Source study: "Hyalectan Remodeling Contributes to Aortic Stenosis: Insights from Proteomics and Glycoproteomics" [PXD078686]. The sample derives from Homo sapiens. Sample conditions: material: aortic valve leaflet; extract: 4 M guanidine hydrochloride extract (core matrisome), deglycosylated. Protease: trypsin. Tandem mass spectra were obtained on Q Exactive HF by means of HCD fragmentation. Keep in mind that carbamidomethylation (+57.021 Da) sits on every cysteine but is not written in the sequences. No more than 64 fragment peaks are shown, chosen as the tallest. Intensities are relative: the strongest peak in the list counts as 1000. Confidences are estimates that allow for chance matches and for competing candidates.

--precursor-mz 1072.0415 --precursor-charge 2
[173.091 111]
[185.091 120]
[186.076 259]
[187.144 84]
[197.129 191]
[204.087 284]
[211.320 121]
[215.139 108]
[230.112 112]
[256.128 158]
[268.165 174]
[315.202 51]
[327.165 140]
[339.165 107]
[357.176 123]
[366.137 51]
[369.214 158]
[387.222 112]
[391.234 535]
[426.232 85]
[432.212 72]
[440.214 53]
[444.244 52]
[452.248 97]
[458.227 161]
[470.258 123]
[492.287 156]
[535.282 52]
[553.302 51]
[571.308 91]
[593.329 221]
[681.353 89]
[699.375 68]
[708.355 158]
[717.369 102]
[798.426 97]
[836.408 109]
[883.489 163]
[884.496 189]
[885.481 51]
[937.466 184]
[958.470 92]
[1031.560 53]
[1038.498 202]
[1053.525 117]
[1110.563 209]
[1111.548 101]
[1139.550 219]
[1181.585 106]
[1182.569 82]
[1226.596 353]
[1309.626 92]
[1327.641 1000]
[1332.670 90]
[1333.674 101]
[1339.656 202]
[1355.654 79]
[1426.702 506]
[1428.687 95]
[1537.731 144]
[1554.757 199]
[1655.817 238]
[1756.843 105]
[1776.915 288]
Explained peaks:
1327.641 y(12)+
391.234 y(3)+
1426.702 y(13)+
1226.596 y(11)+
1655.817 y(15)+
593.329 y(5)+
1139.550 y(10)+
1038.498 y(9)+
1554.757 y(14)+
197.129 b(2)-H2O+
937.466 y(8)+
268.165 b(3)-H2O+
369.214 b(4)-H2O+
708.355 y(6)+
492.287 y(4)+
1537.731 y(14)-NH3+
470.258 b(5)-H2O+
230.112 internal TQ
387.222 b(4)+
173.091 internal TA
836.408 y(7)+
215.139 b(2)+
1756.843 y(16)+
717.369 b(7)+
798.426 b(8)-H2O+
1309.626 y(12)-H2O+
571.308 b(6)-H2O+
187.144 a(2)+
432.212 internal TTTQ
699.375 b(7)-H2O+
Shortlist:
1. ITATTTQVTSTTTQDTTPFK - confident, 99%
PTMs: none
Formula: C91H151N23O36
Calculated mass: 2142.0692 Da
Mass error: -0.4 ppm
Matched intensity: 60%
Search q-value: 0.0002
Protein: Proteoglycan 4 (PRG4, Q92954)
Residues: 953-972
Species: Homo sapiens
Stretches of unproven order: I1-T2, A3-T4, P18-K20